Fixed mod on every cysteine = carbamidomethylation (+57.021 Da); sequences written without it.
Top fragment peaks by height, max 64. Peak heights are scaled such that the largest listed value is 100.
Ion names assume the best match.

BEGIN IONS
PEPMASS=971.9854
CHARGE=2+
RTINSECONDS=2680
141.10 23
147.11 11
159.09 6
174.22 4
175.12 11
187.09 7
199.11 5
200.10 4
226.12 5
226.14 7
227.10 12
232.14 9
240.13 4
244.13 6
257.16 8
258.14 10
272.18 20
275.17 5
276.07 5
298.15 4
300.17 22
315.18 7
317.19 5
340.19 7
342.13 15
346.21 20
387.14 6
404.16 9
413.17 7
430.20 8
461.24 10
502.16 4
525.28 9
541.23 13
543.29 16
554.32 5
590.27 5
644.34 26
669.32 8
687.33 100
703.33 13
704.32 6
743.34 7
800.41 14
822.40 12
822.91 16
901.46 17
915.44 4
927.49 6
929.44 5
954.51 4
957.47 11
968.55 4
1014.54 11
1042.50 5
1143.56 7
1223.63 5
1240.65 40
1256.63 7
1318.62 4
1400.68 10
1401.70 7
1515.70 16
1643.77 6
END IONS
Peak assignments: 147.11 (y1 +K) | 275.17 (y2 +Q) | 346.21 (y3 +A) | 461.24 (y4 +D) | 590.27 (y5 +E) | 687.33 (y6 +P) | 800.41 (y7 +L) | 901.46 (y8 +T) | 1014.54 (y9 +L) | 1240.65 (y11 +PE) | 1400.68 (y12 +C) | 1515.70 (y13 +D) | 1643.77 (y14 +K) | 822.40 (y14²⁺) | 915.44 (y15²⁺ +W) | 300.17 (b2 +LW) | 543.29 (b4 +KD) | 703.33 (b5 +C) | 1042.50 (b8 +PEL) | 1143.56 (b9 +T) | 1256.63 (b10 +L) | 257.16 (y2-H2O) | 258.14 (y2-NH3) | 669.32 (y6-H2O) | 1223.63 (y11-NH3) | 525.28 (b4-H2O) | 272.18 (a2) | 199.11 (int. PE-CO) | 200.10 (int. AQ) | 227.10 (int. PE) | 244.13 (int. KD) | 276.07 (int. DC) | 315.18 (int. WK) | 340.19 (int. PEL) | 342.13 (int. PED) | 387.14 (int. CPE) | 404.16 (int. KDC) | 413.17 (int. PEDA) | 502.16 (int. DCPE) | 541.23 (int. PEDAQ) | 554.32 (int. PELTL) | 159.09 (imm. W) | 822.91 (y14²⁺ 13C)
Shortlist:
- LWKDCPELTLPEDAQK [very strong]
Modifications: only the fixed ones | Calculated monoisotopic mass: 1941.9506 Da | Intensity explained: 76% | Bonds covered: 14 of 15 | From protein: Ribosomal silencing factor RsfS (rsfS, A0ABY6IHI9) | Organism: Streptomyces peucetius | Neutral mass: 1941.956 Da

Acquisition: Sample origin: Streptomyces peucetius subsp. caesius. Peptides were generated by digestion with trypsin. Fragmentation: HCD; instrument: Q Exactive HF.